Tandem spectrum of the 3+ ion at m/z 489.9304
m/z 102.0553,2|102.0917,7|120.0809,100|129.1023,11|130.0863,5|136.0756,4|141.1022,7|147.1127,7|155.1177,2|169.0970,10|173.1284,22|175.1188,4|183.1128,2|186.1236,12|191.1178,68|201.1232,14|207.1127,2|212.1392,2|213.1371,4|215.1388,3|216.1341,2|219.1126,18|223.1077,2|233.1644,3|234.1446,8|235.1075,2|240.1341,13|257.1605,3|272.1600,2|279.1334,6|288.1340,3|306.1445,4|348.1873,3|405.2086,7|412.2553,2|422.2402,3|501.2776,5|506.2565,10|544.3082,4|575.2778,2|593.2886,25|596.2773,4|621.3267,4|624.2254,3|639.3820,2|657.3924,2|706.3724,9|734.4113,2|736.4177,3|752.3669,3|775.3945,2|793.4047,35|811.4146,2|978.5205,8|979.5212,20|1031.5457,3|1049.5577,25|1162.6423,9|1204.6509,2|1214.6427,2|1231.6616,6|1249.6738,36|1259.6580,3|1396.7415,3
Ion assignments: y1 +K (147.1127) | y2 +S (234.1446) | y3 +N (348.1873) | y4 +G (405.2086) | y5 +T (506.2565) | y6 +S (593.2886) | y7 +L (706.3724) | y8 +S (793.4047) | y9 +K(+57.02) (978.5205) | y10 +A (1049.5577) | y11 +L (1162.6423) | y12 +S (1249.6738) | y13 +F (1396.7415) | b2 +AF (219.1126) | b3 +S (306.1445) | y1-H2O (129.1023) | y1-NH3 (130.0863) | y2-H2O (216.1341) | y6-H2O (575.2778) | y8-H2O (775.3945) | y10-H2O (1031.5457) | y12-H2O (1231.6616) | b3-H2O (288.1340) | a2 (191.1178) | SL-CO internal (173.1284) | SL-H2O internal (183.1128) | SL internal (201.1232) | FS-CO internal (207.1127) | FS internal (235.1075) | AK(+57.02) internal (257.1605) | SLA internal (272.1600) | immonium F (120.0809)
Interpretation: AFSLAK(+57.02)SLSTGNSK (probable, 90%)
Modified residues: carbamidomethylation on K6
Elemental formula: C63H106N18O22
Calculated monoisotopic mass: 1466.7729 Da
Error: -2.4 ppm
Intensity explained: 76%
Backbone bonds with an ion: 13 of 13
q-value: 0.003
Source protein: Large ribosomal subunit protein bL32c (rpl32, Q3C1N8)
Order taken from the database: none

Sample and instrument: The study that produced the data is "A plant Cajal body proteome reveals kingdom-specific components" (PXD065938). Sample species: Nicotiana benthamiana. Digestion enzyme: trypsin. Peaks come from MaxQuant's processed lists, in which most multiply charged fragments are given as 1+.